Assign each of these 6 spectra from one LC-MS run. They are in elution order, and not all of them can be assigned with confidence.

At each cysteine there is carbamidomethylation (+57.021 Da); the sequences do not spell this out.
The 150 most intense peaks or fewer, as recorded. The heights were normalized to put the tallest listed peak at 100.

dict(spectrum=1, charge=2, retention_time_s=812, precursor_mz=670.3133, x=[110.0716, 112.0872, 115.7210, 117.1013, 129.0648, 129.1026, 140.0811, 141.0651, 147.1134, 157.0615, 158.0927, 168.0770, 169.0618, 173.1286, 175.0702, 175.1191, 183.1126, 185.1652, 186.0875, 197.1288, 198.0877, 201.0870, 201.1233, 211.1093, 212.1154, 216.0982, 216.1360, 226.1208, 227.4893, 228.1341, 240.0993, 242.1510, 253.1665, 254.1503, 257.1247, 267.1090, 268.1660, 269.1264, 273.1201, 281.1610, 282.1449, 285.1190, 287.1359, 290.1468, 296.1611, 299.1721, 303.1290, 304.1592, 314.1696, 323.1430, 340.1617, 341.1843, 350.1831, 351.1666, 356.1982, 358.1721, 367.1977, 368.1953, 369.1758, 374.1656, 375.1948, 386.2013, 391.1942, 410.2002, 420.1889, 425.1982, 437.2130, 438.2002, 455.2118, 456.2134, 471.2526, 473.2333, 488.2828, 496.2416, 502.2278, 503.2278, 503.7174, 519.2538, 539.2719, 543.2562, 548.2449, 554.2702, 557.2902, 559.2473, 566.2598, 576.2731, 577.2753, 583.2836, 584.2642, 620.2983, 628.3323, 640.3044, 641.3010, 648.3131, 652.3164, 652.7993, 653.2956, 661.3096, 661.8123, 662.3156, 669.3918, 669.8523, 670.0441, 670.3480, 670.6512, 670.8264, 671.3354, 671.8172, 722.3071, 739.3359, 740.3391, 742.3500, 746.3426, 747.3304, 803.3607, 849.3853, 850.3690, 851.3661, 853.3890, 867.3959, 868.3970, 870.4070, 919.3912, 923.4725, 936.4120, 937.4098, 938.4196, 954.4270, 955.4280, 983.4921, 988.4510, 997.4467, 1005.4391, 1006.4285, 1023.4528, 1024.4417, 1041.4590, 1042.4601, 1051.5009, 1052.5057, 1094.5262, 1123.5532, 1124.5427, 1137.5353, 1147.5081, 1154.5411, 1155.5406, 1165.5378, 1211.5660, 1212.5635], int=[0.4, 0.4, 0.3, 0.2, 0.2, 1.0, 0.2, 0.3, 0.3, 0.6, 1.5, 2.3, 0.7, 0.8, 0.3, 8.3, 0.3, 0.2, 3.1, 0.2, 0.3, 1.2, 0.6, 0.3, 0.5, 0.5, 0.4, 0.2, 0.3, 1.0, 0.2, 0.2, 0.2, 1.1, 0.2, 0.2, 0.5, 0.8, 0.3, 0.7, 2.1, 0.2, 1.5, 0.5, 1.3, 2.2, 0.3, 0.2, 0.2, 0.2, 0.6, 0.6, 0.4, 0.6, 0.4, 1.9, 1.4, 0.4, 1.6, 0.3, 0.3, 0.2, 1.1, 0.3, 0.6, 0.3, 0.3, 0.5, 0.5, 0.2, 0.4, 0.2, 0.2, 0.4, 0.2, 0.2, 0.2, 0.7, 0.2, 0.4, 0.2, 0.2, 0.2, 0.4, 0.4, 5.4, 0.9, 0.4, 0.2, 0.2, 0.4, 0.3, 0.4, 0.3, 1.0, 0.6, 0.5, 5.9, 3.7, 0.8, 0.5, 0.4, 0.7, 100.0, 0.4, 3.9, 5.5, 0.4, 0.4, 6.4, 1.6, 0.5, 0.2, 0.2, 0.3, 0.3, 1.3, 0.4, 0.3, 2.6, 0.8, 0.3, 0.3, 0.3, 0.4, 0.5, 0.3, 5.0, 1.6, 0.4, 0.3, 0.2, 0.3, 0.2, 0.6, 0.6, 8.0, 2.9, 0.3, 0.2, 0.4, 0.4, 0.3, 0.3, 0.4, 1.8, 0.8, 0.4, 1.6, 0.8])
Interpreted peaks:
m/z 175.1191: y1 +R
m/z 290.1468: y2 +D
m/z 391.1942: y3 +T
m/z 519.2538: y4 +Q
m/z 576.2731: y5 +G
m/z 739.3359: y6 +Y
m/z 867.3959: y7 +Q
m/z 954.4270: y8 +S
m/z 1041.4590: y9 +S
m/z 1154.5411: y10 +L
m/z 1211.5660: y11 +G
m/z 186.0875: b2 +QG
m/z 299.1721: b3 +L
m/z 386.2013: b4 +S
m/z 473.2333: b5 +S
m/z 273.1201: y2-NH3
m/z 374.1656: y3-NH3
m/z 502.2278: y4-NH3
m/z 559.2473: y5-NH3
m/z 722.3071: y6-NH3
m/z 849.3853: y7-H2O
m/z 850.3690: y7-NH3
m/z 425.1982: y7-H2O++
m/z 936.4120: y8-H2O
m/z 937.4098: y8-NH3
m/z 1023.4528: y9-H2O
m/z 1024.4417: y9-NH3
m/z 168.0770: b2-H2O
m/z 169.0618: b2-NH3
m/z 281.1610: b3-H2O
m/z 282.1449: b3-NH3
m/z 368.1953: b4-H2O
m/z 369.1758: b4-NH3
m/z 583.2836: b6-H2O
m/z 584.2642: b6-NH3
m/z 746.3426: b7-H2O
m/z 747.3304: b7-NH3
m/z 1147.5081: b11-H2O
m/z 158.0927: a2
m/z 661.3096: prec-H2O++
m/z 157.0615: internal SS-H2O
m/z 173.1286: internal LS-CO
m/z 175.0702: internal SS
m/z 183.1126: internal LS-H2O
m/z 198.0877: internal SQ-H2O
m/z 201.1233: internal LS
m/z 216.0982: internal SQ
m/z 269.1264: internal GQT-H2O
m/z 285.1190: internal SSQ-H2O
m/z 287.1359: internal GQT
m/z 303.1290: internal SSQ
m/z 112.0872: Imm-R-NH3
m/z 577.2753: y5 isotope
m/z 661.8123: prec-H2O++ isotope
m/z 662.3156: prec-H2O++ 2nd isotope
m/z 740.3391: y6 isotope
m/z 851.3661: y7-NH3 isotope
m/z 868.3970: y7 isotope
m/z 938.4196: y8-NH3 isotope
m/z 955.4280: y8 isotope
m/z 1042.4601: y9 isotope
m/z 1155.5406: y10 isotope
m/z 1212.5635: y11 isotope
Rank 1: QGLSSQYGQTDR (confidence 99%)
Theoretical neutral mass: 1338.6164 Da
Precursor error: -3.3 ppm
From protein: Repetin (RPTN, A0A3Q1M4I0)
Species: Bos taurus
Measured neutral mass: 1338.612 Da

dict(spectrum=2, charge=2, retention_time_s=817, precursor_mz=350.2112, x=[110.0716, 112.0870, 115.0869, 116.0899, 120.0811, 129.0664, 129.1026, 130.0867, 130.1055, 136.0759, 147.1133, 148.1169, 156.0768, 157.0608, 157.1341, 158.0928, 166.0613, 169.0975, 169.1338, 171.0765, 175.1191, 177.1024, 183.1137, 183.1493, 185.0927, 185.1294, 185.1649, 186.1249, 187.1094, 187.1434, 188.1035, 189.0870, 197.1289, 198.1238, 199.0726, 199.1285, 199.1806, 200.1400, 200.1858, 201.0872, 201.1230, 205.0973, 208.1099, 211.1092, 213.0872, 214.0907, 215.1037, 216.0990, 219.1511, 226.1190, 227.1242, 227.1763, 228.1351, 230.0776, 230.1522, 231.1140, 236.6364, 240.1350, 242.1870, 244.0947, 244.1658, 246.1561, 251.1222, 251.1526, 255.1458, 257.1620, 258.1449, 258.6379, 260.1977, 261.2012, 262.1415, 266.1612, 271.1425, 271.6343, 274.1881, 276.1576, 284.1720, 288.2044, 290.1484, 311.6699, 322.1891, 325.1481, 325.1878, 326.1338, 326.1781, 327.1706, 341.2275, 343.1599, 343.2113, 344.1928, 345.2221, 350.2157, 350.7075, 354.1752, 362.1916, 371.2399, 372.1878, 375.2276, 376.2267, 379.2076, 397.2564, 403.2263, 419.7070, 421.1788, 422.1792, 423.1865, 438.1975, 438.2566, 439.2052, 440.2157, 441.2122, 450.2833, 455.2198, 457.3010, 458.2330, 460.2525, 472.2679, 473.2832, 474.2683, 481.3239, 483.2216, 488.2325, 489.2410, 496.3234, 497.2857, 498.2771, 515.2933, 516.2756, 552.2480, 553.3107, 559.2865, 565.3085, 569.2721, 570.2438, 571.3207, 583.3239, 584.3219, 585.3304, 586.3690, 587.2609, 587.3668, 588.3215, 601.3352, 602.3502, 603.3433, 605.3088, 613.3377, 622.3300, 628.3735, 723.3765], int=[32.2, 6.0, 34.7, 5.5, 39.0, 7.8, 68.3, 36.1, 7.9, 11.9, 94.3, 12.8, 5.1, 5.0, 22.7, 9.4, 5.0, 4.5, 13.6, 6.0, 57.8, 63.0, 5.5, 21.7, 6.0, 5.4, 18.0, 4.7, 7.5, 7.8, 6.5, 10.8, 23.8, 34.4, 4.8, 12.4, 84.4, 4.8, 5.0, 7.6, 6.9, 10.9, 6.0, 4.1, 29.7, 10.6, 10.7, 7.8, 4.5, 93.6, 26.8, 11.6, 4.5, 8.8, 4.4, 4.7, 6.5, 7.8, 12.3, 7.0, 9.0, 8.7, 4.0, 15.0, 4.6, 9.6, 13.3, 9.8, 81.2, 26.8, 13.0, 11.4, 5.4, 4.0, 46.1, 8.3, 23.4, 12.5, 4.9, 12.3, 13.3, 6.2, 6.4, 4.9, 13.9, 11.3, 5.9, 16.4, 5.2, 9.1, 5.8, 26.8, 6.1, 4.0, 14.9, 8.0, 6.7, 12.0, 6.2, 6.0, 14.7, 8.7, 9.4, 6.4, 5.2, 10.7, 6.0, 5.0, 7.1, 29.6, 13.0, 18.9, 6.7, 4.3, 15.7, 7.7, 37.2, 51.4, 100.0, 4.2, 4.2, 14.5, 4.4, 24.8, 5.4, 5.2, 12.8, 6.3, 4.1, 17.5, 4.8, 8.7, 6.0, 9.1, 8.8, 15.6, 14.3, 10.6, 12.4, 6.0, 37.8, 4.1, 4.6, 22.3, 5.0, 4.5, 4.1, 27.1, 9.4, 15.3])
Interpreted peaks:
m/z 175.1191: y1 +R
m/z 288.2044: y2 +L
m/z 628.3735: y6
m/z 129.0664: b2 +AG
m/z 226.1190: b3 +P
m/z 325.1878: b4 +V
m/z 158.0928: y1-NH3
m/z 208.1099: b3-H2O
m/z 198.1238: a3
m/z 112.0870: Imm-R-NH3
m/z 199.1285: a3 isotope
m/z 227.1242: b3 isotope
Rank 1: AGPVSLR (confidence 80%)
Measured neutral mass: 698.408 Da
Further peaks fit a co-eluting peptide: LVDTGDKFR, 3+, precursor 350.86. Ions: y2 322.1891, y3 450.2833, y4 565.3085, y5 622.3300, y6 723.3765

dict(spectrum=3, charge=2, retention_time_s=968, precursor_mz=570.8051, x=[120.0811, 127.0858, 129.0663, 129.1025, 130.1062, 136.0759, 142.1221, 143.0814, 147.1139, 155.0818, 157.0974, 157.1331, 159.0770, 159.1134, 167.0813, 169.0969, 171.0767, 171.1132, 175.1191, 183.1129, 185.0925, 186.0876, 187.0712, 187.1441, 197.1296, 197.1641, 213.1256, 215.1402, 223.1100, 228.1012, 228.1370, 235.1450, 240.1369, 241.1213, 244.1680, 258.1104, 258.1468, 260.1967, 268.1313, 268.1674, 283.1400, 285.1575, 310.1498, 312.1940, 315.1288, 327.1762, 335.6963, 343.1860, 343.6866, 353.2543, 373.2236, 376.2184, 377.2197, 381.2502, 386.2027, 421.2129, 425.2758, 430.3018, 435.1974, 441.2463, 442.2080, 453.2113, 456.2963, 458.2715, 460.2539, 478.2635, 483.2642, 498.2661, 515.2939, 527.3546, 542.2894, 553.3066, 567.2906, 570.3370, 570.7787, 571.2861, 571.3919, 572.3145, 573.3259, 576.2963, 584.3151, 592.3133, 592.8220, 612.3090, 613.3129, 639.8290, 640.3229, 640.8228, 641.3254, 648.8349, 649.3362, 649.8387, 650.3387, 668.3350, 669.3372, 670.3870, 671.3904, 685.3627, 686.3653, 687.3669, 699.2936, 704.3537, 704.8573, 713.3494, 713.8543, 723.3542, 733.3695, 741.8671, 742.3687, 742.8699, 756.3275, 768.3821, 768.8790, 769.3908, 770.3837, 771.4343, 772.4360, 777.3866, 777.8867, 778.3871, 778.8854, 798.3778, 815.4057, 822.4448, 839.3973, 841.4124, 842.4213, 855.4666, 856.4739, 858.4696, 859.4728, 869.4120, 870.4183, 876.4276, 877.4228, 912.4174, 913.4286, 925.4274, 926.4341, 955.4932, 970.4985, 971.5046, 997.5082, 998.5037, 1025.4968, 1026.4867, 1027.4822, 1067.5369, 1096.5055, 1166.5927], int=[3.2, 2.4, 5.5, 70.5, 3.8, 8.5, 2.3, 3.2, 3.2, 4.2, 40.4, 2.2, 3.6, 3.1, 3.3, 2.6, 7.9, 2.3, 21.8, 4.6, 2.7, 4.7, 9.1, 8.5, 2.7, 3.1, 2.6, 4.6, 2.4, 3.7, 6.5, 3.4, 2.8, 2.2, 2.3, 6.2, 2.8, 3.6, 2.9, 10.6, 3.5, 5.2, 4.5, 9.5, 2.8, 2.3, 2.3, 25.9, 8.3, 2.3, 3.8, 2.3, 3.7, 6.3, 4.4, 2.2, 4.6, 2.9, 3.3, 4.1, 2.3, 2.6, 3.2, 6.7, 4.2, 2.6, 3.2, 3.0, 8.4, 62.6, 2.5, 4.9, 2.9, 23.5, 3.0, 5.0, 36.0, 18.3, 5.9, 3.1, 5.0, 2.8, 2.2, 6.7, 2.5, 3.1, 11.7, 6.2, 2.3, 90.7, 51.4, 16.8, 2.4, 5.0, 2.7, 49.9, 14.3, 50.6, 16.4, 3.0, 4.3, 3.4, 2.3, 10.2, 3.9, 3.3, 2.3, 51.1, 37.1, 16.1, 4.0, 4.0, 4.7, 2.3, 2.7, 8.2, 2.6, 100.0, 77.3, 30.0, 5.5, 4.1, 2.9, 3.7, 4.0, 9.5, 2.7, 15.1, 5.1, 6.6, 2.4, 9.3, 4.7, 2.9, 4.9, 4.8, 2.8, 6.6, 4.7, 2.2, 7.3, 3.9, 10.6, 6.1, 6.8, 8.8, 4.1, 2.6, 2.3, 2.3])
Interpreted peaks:
m/z 175.1191: y1 +R
m/z 373.2236: y3 +PT
m/z 460.2539: y4 +S
m/z 670.3870: y6 +PL
m/z 335.6963: y6++
m/z 771.4343: y7 +T
m/z 858.4696: y8 +S
m/z 478.2635: y9++ +P
m/z 129.0663: b2 +AG
m/z 186.0876: b3 +G
m/z 283.1400: b4 +P
m/z 768.3821: b9
m/z 377.2197: y7-H2O++
m/z 498.2661: y10-NH3++
m/z 453.2113: b6-H2O
m/z 671.3904: y6 isotope
m/z 769.3908: b9 isotope
m/z 772.4360: y7 isotope
m/z 859.4728: y8 isotope
Rank 1: AGGPSTPLSPTR (confidence 90%)
Theoretical neutral mass: 1139.5935 Da
Precursor error: +1.9 ppm
From protein: Lamin-B2 (LMNB2, F1MJI7)
Position in protein: 33-44
Species: Bos taurus
Measured neutral mass: 1139.596 Da

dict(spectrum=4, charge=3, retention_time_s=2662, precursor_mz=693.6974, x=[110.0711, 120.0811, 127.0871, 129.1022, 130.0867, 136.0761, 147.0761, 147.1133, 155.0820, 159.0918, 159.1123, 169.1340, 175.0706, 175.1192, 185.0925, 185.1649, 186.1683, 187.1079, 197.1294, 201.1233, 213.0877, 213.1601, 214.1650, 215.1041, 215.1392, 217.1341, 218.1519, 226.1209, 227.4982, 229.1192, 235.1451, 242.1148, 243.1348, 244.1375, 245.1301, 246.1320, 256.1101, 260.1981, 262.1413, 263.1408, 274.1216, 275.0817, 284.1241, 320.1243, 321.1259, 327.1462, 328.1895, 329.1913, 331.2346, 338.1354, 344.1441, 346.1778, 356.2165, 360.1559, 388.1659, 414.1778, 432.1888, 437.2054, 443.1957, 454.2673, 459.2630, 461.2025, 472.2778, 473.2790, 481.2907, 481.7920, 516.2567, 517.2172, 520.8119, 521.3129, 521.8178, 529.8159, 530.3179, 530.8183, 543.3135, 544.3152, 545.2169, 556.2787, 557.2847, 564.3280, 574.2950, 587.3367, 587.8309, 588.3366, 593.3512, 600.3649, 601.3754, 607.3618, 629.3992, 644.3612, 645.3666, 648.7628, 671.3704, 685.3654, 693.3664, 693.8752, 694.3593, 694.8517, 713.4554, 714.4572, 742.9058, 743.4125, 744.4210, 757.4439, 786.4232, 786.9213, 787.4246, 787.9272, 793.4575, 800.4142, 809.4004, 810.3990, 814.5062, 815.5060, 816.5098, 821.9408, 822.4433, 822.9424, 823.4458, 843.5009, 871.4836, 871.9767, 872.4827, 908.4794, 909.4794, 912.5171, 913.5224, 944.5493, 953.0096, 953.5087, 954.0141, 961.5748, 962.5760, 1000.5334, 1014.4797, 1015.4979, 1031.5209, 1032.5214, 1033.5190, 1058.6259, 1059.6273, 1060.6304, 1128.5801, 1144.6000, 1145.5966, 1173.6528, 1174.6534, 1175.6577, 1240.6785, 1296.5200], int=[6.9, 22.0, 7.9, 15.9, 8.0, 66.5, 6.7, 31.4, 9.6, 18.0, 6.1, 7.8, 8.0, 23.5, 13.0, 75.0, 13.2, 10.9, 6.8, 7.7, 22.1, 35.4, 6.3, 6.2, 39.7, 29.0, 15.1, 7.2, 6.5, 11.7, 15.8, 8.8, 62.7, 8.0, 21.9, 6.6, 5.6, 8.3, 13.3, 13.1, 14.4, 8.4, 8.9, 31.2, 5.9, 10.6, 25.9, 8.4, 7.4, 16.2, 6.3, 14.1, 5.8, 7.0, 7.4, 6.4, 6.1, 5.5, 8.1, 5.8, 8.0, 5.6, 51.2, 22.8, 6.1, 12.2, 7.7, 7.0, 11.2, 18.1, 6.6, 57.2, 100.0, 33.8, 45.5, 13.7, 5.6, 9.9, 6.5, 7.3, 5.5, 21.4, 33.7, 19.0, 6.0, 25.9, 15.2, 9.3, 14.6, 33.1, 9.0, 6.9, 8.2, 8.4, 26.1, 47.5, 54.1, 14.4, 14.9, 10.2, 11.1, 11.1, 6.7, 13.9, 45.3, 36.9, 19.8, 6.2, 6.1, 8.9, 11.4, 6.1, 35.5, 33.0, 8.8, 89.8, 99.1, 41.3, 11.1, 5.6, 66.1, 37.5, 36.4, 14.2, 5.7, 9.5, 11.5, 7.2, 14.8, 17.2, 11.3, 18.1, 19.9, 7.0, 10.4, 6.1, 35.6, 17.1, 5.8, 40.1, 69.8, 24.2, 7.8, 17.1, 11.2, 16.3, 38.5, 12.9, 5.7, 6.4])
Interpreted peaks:
m/z 175.1192: y1 +R
m/z 629.3992: y5
m/z 564.3280: y9++
m/z 742.9058: y12++ +VEE
m/z 786.4232: y13++ +S
m/z 821.9408: y14++ +A
m/z 871.4836: y15++ +V
m/z 953.0096: y16++ +Y
m/z 175.0706: b2 +SS
m/z 338.1354: b3 +Y
m/z 437.2054: b4 +V
m/z 320.1243: b3-H2O
m/z 147.0761: a2
m/z 136.0761: Imm-Y
m/z 321.1259: b3-H2O isotope
m/z 743.4125: y12++ isotope
m/z 786.9213: y13++ isotope
m/z 787.4246: y13++ 2nd isotope
m/z 787.9272: y13++ 3rd isotope
m/z 822.4433: y14++ isotope
m/z 822.9424: y14++ 2nd isotope
m/z 823.4458: y14++ 3rd isotope
m/z 953.5087: y16++ isotope
m/z 954.0141: y16++ 2nd isotope
Rank 1: SSYVASVEENRIDVEILR (confidence 90%)
Theoretical neutral mass: 2078.0644 Da
Precursor error: +2.9 ppm
From protein: Desmocollin-2 (DSC2, P33545)
Position in protein: 312-329
Species: Bos taurus
Measured neutral mass: 2078.070 Da
Further peaks fit a co-eluting peptide: LEICNLTPDALK, 2+, precursor 693.87. Ions: y1 147.1133, b2 243.1348, y2 260.1981, y3 331.2346, b3 356.2165, y5 543.3135, y6 644.3612, y7 757.4439, y9 1031.5209, y10 1144.6000

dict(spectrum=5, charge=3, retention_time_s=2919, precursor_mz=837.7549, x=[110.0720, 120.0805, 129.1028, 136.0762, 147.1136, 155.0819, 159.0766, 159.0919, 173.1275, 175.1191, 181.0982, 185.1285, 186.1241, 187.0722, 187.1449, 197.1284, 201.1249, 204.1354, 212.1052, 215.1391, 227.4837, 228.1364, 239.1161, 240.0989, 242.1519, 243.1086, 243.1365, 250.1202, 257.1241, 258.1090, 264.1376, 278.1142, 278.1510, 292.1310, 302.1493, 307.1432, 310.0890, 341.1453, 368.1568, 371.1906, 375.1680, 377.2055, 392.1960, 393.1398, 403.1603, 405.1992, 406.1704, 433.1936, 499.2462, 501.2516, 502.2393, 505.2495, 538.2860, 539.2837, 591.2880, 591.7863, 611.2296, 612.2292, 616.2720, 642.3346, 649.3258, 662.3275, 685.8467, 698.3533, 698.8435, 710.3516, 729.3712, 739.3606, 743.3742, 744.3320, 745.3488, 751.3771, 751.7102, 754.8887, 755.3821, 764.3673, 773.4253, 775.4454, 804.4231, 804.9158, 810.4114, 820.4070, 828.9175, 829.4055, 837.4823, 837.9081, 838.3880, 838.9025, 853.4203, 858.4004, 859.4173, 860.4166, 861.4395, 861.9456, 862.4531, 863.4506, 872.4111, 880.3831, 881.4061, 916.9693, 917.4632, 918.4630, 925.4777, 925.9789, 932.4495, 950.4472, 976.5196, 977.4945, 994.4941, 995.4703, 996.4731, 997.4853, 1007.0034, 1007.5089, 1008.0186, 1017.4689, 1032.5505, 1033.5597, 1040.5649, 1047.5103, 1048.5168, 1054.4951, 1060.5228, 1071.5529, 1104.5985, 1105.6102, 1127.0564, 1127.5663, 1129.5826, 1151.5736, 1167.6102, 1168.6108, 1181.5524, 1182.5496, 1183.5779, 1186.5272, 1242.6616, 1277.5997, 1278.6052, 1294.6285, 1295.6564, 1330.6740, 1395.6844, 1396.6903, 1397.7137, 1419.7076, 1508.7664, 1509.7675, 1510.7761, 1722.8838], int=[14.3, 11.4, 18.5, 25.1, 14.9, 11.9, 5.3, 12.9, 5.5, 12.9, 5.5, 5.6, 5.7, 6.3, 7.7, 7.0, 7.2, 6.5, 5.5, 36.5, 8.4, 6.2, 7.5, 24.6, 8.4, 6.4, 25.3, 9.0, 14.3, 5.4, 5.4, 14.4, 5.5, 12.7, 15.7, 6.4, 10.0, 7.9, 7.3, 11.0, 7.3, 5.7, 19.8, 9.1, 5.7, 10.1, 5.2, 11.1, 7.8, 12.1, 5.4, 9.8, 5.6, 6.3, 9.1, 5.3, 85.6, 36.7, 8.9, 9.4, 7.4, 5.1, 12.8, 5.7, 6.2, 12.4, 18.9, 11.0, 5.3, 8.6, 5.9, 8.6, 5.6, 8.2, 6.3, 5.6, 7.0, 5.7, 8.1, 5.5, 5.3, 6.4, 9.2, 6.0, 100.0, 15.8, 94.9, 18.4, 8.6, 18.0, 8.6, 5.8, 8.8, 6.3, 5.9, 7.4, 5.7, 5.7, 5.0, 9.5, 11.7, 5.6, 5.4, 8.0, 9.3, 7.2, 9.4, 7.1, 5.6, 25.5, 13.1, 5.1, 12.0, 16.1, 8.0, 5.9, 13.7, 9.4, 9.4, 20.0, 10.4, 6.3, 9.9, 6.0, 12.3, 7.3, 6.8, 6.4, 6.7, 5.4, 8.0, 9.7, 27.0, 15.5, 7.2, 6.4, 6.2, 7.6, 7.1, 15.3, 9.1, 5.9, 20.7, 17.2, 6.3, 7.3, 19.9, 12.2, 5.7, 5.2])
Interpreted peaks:
m/z 147.1136: y1 +K
m/z 278.1510: y2 +M
m/z 392.1960: y3 +N
m/z 642.3346: y5 +HI
m/z 729.3712: y6 +S
m/z 858.4004: y7 +E
m/z 995.4703: y8 +H
m/z 1181.5524: y9 +W
m/z 591.2880: y9++
m/z 1294.6285: y10 +L
m/z 1395.6844: y11 +T
m/z 698.3533: y11++
m/z 1508.7664: y12 +L
m/z 754.8887: y12++
m/z 804.4231: y13++ +V
m/z 861.4395: y14++ +N
m/z 925.4777: y15++ +Q
m/z 1007.0034: y16++ +Y
m/z 243.1365: b2 +IE
m/z 371.1906: b3 +Q
m/z 499.2462: b4 +Q
m/z 1330.6740: b11
m/z 1060.5228: b17++
m/z 129.1028: y1-H2O
m/z 375.1680: y3-NH3
m/z 1277.5997: y10-NH3
m/z 916.9693: y15-NH3++
m/z 215.1391: a2
m/z 406.1704: internal YQN
m/z 110.0720: Imm-H
m/z 136.0762: Imm-Y
m/z 159.0919: Imm-W
m/z 591.7863: y9++ isotope
m/z 861.9456: y14++ isotope
m/z 862.4531: y14++ 2nd isotope
m/z 917.4632: y15-NH3++ isotope
m/z 925.9789: y15++ isotope
m/z 996.4731: y8 isotope
m/z 997.4853: y8 2nd isotope
m/z 1007.5089: y16++ isotope
m/z 1008.0186: y16++ 2nd isotope
m/z 1182.5496: y9 isotope
m/z 1278.6052: y10-NH3 isotope
m/z 1396.6903: y11 isotope
m/z 1509.7675: y12 isotope
m/z 1510.7761: y12 2nd isotope
Rank 1: IEQQYQNVLTLWHESHINMK (confidence 99%)
Theoretical neutral mass: 2510.2376 Da
Precursor error: +2.1 ppm
From protein: Dystonin (DST, A0AAA9SCC2)
Position in protein: 1051-1070
Species: Bos taurus
Measured neutral mass: 2510.243 Da

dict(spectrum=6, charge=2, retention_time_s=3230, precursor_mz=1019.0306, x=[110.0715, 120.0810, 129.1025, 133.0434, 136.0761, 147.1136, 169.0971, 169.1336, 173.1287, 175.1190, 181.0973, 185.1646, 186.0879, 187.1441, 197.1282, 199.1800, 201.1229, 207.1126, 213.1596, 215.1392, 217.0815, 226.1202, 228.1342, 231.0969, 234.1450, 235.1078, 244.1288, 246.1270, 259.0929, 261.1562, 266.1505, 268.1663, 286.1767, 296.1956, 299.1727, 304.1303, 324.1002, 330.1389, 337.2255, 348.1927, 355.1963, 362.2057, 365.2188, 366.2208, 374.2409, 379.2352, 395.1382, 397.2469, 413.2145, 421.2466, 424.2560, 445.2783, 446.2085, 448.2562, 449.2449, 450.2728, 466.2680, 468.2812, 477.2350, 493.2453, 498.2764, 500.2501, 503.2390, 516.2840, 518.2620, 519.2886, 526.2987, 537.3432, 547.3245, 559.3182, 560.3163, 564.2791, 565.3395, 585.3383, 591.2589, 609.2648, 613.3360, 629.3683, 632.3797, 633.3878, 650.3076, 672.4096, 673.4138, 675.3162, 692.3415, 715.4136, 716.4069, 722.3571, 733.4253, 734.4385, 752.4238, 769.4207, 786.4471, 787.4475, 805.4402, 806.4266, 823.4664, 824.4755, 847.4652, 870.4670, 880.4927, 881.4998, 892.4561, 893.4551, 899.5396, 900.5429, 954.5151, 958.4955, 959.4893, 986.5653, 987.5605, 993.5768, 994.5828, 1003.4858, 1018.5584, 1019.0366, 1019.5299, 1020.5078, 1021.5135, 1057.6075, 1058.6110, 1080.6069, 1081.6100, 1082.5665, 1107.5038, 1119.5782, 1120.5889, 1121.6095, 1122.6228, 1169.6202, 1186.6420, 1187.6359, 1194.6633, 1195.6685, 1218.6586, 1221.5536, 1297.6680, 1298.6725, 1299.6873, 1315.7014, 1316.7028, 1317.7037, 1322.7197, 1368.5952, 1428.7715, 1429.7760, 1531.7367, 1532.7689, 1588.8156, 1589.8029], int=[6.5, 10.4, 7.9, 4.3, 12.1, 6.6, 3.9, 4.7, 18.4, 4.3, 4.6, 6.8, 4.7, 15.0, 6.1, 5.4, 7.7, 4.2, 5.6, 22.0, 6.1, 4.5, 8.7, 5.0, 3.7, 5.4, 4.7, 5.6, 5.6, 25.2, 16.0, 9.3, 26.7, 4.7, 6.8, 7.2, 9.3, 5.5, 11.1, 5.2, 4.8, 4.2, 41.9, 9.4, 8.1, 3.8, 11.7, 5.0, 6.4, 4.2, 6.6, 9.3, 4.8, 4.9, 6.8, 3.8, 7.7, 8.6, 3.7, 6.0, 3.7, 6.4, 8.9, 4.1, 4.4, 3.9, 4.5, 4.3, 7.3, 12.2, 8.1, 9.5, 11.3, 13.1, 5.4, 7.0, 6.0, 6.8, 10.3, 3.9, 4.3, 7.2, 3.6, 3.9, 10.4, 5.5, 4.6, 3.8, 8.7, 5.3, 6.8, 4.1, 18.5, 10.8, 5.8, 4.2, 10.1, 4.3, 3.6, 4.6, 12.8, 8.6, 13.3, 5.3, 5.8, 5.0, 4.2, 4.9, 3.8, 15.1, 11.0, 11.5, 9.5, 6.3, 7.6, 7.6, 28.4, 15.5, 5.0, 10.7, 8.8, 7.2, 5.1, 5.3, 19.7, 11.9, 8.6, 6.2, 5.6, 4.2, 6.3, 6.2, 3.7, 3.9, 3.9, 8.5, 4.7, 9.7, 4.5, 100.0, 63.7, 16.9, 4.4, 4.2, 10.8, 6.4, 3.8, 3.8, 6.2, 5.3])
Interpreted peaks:
m/z 147.1136: y1 +K
m/z 234.1450: y2 +S
m/z 362.2057: y3 +Q
m/z 493.2453: y4 +M
m/z 564.2791: y5 +A
m/z 692.3415: y6 +Q
m/z 805.4402: y7 +L
m/z 892.4561: y8 +S
m/z 1119.5782: y10 +VQ
m/z 1218.6586: y11 +V
m/z 1315.7014: y12 +P
m/z 1428.7715: y13 +I
m/z 1588.8156: y14 +C
m/z 215.1392: b2 +TL
m/z 286.1767: b3 +A
m/z 449.2449: b4 +Y
m/z 609.2648: b5 +C
m/z 722.3571: b6 +I
m/z 129.1025: y1-H2O
m/z 675.3162: y6-NH3
m/z 1003.4858: y9-NH3
m/z 1297.6680: y12-H2O
m/z 1298.6725: y12-NH3
m/z 197.1282: b2-H2O
m/z 268.1663: b3-H2O
m/z 591.2589: b5-H2O
m/z 187.1441: a2
m/z 421.2466: a4
m/z 1019.0366: prec++
m/z 296.1956: internal PVV
m/z 348.1927: internal LAY
m/z 395.1382: internal AYC
m/z 424.2560: internal PVVQ
m/z 133.0434: Imm-C(cam)
m/z 136.0761: Imm-Y
m/z 893.4551: y8 isotope
m/z 1120.5889: y10 isotope
m/z 1316.7028: y12 isotope
m/z 1317.7037: y12 2nd isotope
m/z 1429.7760: y13 isotope
Rank 1: TLAYCIPVVQSLQAMQSK (confidence 99%)
Theoretical neutral mass: 2036.0435 Da
Precursor error: +1.6 ppm
From protein: ATP-dependent RNA helicase (DDX31, A0AAA9RRF7)
Position in protein: 184-201
Species: Bos taurus
Measured neutral mass: 2036.047 Da
Further peaks fit a co-eluting peptide: TVPPAVPGITFLSGGQSEEEASINLNAINK, 3+, precursor 1018.53. Ions: b2 201.1229, y2 261.1562, y3 374.2409, y4 445.2783, b5 466.2680, y5 559.3182, y7 786.4471, y9 986.5653, y10 1057.6075, b11 1080.6069, y11 1186.6420

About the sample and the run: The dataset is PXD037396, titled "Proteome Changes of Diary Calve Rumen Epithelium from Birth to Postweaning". The sample derives from Bos taurus. Experimental condition: strain: Holstein; material: rumen epithelium. The enzyme used for digestion was trypsin. Fragment spectra were generated by HCD and measured on Q Exactive HF.